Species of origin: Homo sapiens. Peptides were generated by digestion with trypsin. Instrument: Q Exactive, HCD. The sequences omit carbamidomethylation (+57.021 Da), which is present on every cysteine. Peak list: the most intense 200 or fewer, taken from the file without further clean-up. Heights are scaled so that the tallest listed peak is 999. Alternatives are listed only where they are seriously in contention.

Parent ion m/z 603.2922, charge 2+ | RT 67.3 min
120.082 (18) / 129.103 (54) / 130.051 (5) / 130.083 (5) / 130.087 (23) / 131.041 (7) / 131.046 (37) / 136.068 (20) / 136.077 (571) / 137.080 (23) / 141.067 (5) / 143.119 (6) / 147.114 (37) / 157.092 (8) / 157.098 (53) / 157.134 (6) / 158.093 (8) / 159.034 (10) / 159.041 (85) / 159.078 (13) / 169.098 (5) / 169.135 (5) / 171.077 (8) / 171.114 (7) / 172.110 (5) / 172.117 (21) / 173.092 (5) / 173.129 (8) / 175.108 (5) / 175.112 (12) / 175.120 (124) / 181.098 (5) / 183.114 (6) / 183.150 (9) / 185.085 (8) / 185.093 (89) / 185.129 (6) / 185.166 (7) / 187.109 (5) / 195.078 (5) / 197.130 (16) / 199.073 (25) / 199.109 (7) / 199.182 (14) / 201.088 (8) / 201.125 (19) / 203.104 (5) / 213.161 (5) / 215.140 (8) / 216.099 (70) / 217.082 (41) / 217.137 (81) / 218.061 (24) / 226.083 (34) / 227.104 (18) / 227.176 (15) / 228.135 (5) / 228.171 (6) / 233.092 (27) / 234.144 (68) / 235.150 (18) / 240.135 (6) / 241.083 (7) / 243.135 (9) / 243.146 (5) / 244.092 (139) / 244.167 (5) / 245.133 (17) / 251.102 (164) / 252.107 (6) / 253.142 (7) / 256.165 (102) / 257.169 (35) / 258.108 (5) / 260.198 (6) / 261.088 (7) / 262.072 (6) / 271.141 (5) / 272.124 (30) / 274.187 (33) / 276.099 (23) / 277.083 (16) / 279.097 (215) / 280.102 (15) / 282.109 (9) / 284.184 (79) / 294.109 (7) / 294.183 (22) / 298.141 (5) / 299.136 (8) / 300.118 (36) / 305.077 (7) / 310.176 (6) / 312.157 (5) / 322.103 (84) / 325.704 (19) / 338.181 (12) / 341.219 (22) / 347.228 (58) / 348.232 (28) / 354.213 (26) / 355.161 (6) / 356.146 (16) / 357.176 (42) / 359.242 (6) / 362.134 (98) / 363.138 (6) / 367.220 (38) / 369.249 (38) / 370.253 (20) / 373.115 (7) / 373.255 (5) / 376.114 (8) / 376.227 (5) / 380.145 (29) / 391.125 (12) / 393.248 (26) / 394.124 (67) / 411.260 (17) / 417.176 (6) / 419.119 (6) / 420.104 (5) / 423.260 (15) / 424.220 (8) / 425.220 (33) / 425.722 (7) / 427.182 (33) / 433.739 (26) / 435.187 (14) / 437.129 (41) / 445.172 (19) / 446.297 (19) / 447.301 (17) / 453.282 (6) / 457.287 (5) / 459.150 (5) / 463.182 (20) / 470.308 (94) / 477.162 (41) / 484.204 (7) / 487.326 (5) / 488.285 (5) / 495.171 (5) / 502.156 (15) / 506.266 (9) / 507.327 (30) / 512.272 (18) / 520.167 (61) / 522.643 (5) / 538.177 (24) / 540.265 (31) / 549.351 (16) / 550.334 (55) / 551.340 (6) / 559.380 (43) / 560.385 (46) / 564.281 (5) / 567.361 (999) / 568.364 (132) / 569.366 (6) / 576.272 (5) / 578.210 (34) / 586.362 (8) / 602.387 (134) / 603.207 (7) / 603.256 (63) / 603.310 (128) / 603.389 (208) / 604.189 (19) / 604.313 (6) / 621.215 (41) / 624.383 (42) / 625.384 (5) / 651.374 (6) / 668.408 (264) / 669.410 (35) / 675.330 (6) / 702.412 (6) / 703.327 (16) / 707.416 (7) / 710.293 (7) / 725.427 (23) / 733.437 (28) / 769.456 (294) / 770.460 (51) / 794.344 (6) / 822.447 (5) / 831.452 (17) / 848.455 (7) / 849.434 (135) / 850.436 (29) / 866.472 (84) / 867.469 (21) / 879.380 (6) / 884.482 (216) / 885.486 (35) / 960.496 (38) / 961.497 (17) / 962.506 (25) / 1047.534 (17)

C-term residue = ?
It is arginine (R).

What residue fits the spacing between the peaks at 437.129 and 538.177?
The residue matching the gap of 101.048 is threonine (T), residue mass 101.048.

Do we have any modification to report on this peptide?
Yes, this peptide has carbamylation on the N-terminus.

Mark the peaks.
a1: 131.046
imm. Y: 136.077
imm. Y isotope: 137.080
b1: 159.041
int. PV-CO: 169.135
int. TP-CO: 171.114
int. TT-CO: 175.108
y1: 175.120
int. TP-H2O: 181.098
int. TT-H2O: 185.093
int. PV: 197.130
int. DT-H2O: 199.073
int. TP: 199.109
int. TT: 203.104
int. DT: 217.082
int. YD-CO: 251.102
int. YD-CO isotope: 252.107
y2: 274.187
int. YD: 279.097
int. YD isotope: 280.102
y5 2+: 284.184
a2: 294.109
int. PPV: 294.183
b2: 322.103
y6-H2O 2+: 325.704
int. YDT-H2O: 362.134
int. YDT-H2O isotope: 363.138
y3: 373.255
y7-H2O 2+: 376.227
int. YDT: 380.145
int. PPVV: 393.248
b3-H2O: 419.119
y8-H2O 2+: 433.739
b3: 437.129
y4-NH3: 453.282
y4: 470.308
b4-H2O: 520.167
b4: 538.177
y5-NH3: 550.334
y5-NH3 isotope: 551.340
y5: 567.361
y5 isotope: 568.364
y5 2nd isotope: 569.366
b5-H2O: 621.215
y6: 668.408
y6 isotope: 669.410
y7: 769.456
y7 isotope: 770.460
y8-H2O: 866.472
y8-H2O isotope: 867.469
y8: 884.482
y8 isotope: 885.486

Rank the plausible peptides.
(+43.01)-DYDTTPPVVR - 0.85